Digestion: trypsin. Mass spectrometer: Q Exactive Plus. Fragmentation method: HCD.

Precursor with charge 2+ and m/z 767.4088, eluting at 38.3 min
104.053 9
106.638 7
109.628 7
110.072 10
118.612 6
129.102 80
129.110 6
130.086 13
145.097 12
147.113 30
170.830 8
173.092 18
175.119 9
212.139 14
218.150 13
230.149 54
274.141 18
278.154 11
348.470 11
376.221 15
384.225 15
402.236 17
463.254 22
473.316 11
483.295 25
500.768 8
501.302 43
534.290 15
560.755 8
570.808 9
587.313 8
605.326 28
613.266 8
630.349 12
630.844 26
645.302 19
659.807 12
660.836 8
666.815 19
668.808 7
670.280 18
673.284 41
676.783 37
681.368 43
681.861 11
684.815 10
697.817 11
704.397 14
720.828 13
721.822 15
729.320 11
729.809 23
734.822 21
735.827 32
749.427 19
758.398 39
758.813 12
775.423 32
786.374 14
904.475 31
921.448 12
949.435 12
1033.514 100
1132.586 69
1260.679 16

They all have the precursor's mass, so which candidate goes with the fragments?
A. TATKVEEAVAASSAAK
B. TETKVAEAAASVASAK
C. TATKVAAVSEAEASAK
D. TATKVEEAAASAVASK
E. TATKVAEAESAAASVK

Option A: TATKVEEAVAASSAAK. b and y ion matches: 20 for A, 7 for B, 12 for C, 14 for D and 10 for E.

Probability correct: 99%
Assigned peaks: {"y1": 147.113, "y2": 218.150, "y4": 376.221, "y5": 463.254, "y6": 534.290, "y7": 605.326, "y8": 704.397, "y9": 775.423, "y10": 904.475, "y11": 1033.514, "y12": 1132.586, "y13": 1260.679, "y13++": 630.844, "y14++": 681.368, "b2": 173.092, "b3": 274.141, "b4": 402.236, "b5": 501.302, "b6": 630.349, "b10++": 500.768, "y1-H2O": 129.102, "y1-NH3": 130.086, "y7-H2O": 587.313, "b4-H2O": 384.225, "b5-H2O": 483.295, "a2": 145.097, "precursor-H2O++": 758.398, "internal TK-H2O": 212.139, "internal TK": 230.149}